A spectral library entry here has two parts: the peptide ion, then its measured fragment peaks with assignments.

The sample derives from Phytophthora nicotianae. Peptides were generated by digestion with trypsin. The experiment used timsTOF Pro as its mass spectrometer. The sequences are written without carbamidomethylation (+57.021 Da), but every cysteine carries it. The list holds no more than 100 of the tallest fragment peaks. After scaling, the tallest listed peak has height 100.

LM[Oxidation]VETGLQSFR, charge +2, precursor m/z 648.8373
219.118  1
244.103  2
261.128  10 "b2"
307.164  1
360.198  13 "b3"
376.159  1
409.222  9 "y3"
413.207  2
425.244  2 "b4-CH4SO"
443.237  2
459.190  1
461.244  2 "a4"
477.207  2 "int. M[Oxidation]VET"
489.243  8 "b4"
491.234  3
500.257  1
505.253  1
519.282  1
537.281  12 "y4"
542.255  1
545.276  1
548.239  2
558.251  1
560.291  3
573.280  2
576.807  1
585.299  1
590.288  3 "b5"
593.296  2
607.831  3
615.640  1
617.339  5
628.325  1
639.338  1
651.378  9
687.316  1
707.387  39 "y6"
715.387  1
742.385  2 "b7-H2O"
748.368  1
760.397  4 "b7"
791.409  2 "y7-NH3"
806.448  1
808.432  54 "y7"
824.312  2
832.435  3
888.453  2 "b8"
889.457  4
919.461  6 "y8-H2O"
937.475  61 "y8"
1018.532  5 "y9-H2O"
1021.617  1
1036.543  98 "y9"
1038.572  1
1056.526  2
1166.539  4 "y10-NH3"
1183.593  34 "y10"
1212.657  3
1215.638  5
1232.664  42
1261.630  4
1278.666  15
1280.622  1
1296.664  100 "precursor"
1419.506  1
1496.787  2
1521.719  1
2071.315  1
Match probability: 0.99

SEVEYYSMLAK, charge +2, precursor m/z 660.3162
216.108  2
217.085  13 "b2"
218.123  2
229.120  3 "int. EV"
237.127  10
248.111  2
265.124  13
279.099  2
298.154  5
318.130  2
334.134  2
352.233  2
370.176  2
380.150  3
392.187  3
396.155  5
405.166  2
410.185  3
417.208  3
425.141  2
427.186  3 "b4-H2O"
438.216  4 "y7++"
445.204  16
445.287  2
446.199  2
454.763  2
462.290  5
463.285  2
470.269  2
471.195  2
472.279  2
487.178  2
495.227  2 "int. YSML"
504.220  2
507.199  3
532.784  2
538.258  2
549.307  12 "y5"
552.280  7 "y9++"
554.265  2
558.251  2
560.748  2
563.245  3
580.247  5
582.239  3
590.246  3 "b5-H2O"
602.255  2
608.262  9 "b5"
624.284  3
631.296  5
633.324  3
636.284  2
637.272  3
644.289  5
651.314  35 "precursor-H2O++"
656.252  4
670.271  3
674.255  2
712.373  62 "y6"
714.377  2
721.333  4
736.392  5
738.345  48
742.316  2
743.454  3
768.310  2
771.321  2 "b6"
776.369  2
787.329  3
805.854  2
809.432  2
835.450  13
858.348  2 "b7"
862.503  7
875.439  90 "y7"
906.359  2
908.403  4
924.424  50
940.406  2
957.433  3
964.494  6
971.409  5
973.416  4
976.544  5
986.462  2 "y8-H2O"
987.479  4
991.458  4
1004.480  100 "y8"
1055.472  43
1061.511  2
1067.525  2
1077.540  2
1079.546  6
1085.539  2 "y9-H2O"
1103.548  64 "y9"
1108.938  2
1188.574  4
1217.580  5
1320.679  34
2012.557  2
Match probability: 0.99

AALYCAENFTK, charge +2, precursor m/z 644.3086
249.161  1
256.170  3 "b3"
296.115  1
324.106  5
391.234  2 "a4"
395.230  3 "y3"
419.231  1 "b4"
435.194  4 "y7++"
436.208  1
492.210  2 "int. ENFT"
509.276  5 "y4"
517.731  1
524.182  2 "int. YCAE"
565.229  2
573.768  2
579.269  2 "b5"
580.274  3
591.264  2
600.289  1
605.272  1
610.232  2
613.781  2
620.316  1 "y5-H2O"
621.289  3 "y5-NH3"
622.233  4
638.226  1
638.317  13 "y5"
706.256  3
707.398  1
709.355  35 "y6"
723.290  3
751.314  2
779.338  1 "b7"
785.292  3
823.423  1
839.462  2
851.374  1 "y7-H2O"
852.366  7 "y7-NH3"
868.384  1
869.384  96 "y7"
876.373  1
885.365  1
893.374  3 "b8"
941.439  1
971.444  2
1014.439  2 "y8-H2O"
1015.429  3 "y8-NH3"
1032.448  100 "y8"
1040.430  2
1103.540  1
1128.542  1
1145.532  31 "y9"
1216.569  1 "y10"
1270.583  2
1288.653  11
Match probability: 0.99

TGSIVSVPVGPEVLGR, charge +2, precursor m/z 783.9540
331.198  2 "a4"
341.183  3 "b4-H2O"
357.215  1 "int. GSIV"
359.196  3 "b4"
396.198  1
410.214  1
412.238  1
414.204  2
430.267  2 "a5"
440.256  3 "b5-H2O"
458.264  7 "b5"
495.265  1
509.274  10
512.311  2
517.299  1 "a6"
527.285  13 "b6-H2O"
545.295  6 "b6"
590.334  1
598.361  4
608.342  9
616.368  3 "a7"
626.355  26 "b7-H2O"
628.357  1
644.366  13 "b7"
670.390  3 "y6"
723.406  1 "b8-H2O"
727.415  10 "y7"
822.477  1 "b9-H2O"
826.480  2 "y8"
840.488  2 "b9"
923.535  100 "y9"
1022.604  8 "y10"
1109.638  23 "y11"
1208.711  8 "y12"
1321.782  1 "y13"
1548.845  3
1566.885  32 "precursor"
Match probability: 0.99